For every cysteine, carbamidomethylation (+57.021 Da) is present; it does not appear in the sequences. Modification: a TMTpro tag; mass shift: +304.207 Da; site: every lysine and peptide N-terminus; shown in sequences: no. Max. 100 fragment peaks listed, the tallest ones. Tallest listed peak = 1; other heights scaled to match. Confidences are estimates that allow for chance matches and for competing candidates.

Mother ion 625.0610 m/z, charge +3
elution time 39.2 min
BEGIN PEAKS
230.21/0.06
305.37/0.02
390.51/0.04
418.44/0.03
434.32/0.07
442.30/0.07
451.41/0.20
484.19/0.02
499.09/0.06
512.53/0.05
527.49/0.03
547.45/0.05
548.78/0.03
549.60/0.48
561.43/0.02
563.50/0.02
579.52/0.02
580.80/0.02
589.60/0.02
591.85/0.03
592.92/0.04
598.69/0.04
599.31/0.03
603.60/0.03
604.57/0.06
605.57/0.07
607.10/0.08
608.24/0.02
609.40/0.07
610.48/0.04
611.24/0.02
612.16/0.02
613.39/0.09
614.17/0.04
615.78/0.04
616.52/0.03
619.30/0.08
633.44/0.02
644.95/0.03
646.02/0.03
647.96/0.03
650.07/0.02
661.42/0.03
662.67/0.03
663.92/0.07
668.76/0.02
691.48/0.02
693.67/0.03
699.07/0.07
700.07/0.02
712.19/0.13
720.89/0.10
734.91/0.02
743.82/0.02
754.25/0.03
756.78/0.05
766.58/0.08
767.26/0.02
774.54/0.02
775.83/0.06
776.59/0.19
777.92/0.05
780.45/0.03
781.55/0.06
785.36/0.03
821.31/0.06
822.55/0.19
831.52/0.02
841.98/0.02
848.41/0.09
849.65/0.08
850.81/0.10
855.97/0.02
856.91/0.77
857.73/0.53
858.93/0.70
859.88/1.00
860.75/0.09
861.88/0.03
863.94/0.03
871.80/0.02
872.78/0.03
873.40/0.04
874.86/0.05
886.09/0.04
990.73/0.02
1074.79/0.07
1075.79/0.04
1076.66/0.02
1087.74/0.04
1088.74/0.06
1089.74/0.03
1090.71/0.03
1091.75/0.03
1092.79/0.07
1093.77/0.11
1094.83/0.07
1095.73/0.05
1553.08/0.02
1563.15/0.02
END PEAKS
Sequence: ELNDTLKK - 0.99
Modifications: only the fixed ones; Backbone bonds with an ion: 6 of 7
Peak identities: y1 at 451.41, y4^2 at 549.60, y5^2 at 607.10, y6^2 at 663.92, y7^2 at 720.89, b2 at 547.45, b3 at 661.42, b4 at 776.59, b6 at 990.73, b7^2 at 712.19, a3 at 633.44

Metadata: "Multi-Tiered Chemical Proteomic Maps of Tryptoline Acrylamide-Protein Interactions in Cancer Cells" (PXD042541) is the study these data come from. The biological source of the sample is Homo sapiens. The sample: strain: Ramos; material: cells. Proteolysis was carried out with trypsin. Precursor fragmentation: CID. Fragment masses are of low resolution, good to about 0.5 m/z.